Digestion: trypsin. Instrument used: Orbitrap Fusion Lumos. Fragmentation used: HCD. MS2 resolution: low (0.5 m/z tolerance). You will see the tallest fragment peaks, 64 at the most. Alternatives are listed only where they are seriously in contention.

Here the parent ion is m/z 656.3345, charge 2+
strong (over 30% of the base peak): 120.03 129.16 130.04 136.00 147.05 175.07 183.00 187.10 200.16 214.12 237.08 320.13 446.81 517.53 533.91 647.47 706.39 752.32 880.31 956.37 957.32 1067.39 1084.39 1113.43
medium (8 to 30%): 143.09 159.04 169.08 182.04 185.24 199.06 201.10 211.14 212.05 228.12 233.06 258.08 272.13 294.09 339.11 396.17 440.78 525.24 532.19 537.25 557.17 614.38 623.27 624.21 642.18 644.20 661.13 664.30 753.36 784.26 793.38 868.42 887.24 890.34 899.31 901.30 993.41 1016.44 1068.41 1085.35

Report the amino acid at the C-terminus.
Lysine, i.e. K.

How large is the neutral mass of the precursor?
A neutral mass of 1310.654 Da follows from (m/z − 1.00728) × 2.

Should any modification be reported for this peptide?
The answer is no.

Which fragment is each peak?
147.05 y1
294.09 y2
623.27 y5
752.32 y6
899.31 y7
956.37 y8
1084.39 y9
228.12 b2
211.14 b2-NH3
339.11 b3-NH3
396.17 b4-NH3
887.24 b8-H2O
200.16 a2
532.19 a5
647.47 precursor-H2O++
120.03 immonium F
753.36 y6 iso1
957.32 y8 iso1
1085.35 y9 iso1

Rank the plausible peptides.
QVQGFETDLFK
Chance of being right: 98%

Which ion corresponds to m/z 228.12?
m/z 228.12 is labelled b2, which refers to the first 2 residues (QV), charge 1+.

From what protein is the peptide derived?
Gelsolin-like domain-containing protein (A0A913WVK9), residues 129 to 139.

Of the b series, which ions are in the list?
b2.